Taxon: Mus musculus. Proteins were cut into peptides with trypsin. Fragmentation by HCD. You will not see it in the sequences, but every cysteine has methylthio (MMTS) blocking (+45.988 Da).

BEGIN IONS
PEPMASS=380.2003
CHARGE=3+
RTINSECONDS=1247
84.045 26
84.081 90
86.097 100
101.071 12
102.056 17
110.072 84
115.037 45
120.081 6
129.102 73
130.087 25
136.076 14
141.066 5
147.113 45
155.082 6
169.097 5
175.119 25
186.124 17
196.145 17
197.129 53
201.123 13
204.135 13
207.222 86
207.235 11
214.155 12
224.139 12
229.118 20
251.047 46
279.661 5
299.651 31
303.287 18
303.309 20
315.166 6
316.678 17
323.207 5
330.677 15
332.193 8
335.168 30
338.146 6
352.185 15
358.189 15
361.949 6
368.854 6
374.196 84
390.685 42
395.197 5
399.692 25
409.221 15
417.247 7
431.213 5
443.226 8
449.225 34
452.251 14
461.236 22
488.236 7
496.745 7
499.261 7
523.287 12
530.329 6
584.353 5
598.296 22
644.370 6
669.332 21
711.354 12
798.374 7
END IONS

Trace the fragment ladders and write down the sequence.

The precursor m/z of 380.2003 at charge 3+ translates to a neutral mass of 1137.579 Da.

Beginning at water plus a proton (19.018), read the y ions from the C-terminus:
y1 147.113: +128.095 = K
y2 204.135: +57.022 = G
y3 332.193: +128.058 = Q
y4 461.236: +129.043 = E
y5 598.296: +137.060 = H
y6 669.332: +71.036 = A
y7 798.374: +129.042 = E
Gap from the last y ion to MH+: 340.21 = a gap, left open

From these steps alone: <gap 340.21>EAHEQGK.

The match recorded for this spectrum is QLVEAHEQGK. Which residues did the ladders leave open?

Gap 340.21 -> QLV (340.211)
Its calculated mass is 1137.578 Da, and the precursor gives 1137.579.

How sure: very high, 99%
Fragment matches:
* 84.045 = imm E-H2O
* 84.081 = imm K-NH3
* 86.097 = imm L/I
* 101.071 = a1
* 102.056 = imm E
* 110.072 = imm H
* 129.102 = y1-H2O
* 130.087 = y1-NH3
* 147.113 = y1
* 186.124 = y2-H2O
* 201.123 = internal VE-CO
* 204.135 = y2
* 214.155 = a2
* 224.139 = b2-H2O
* 229.118 = internal VE
* 299.651 = y5^2
* 315.166 = y3-NH3
* 323.207 = b3-H2O
* 330.677 = b6-H2O^2
* 332.193 = y3
* 335.168 = y6^2
* 338.146 = internal EAH
* 374.196 = precursor-H2O^3
* 390.685 = y7-H2O^2
* 395.197 = b7-H2O^2
* 399.692 = y7^2
* 443.226 = y4-H2O
* 449.225 = y8^2
* 452.251 = b4-H2O
* 461.236 = y4
* 496.745 = b9^2
* 523.287 = b5-H2O
* 598.296 = y5
* 669.332 = y6
* 798.374 = y7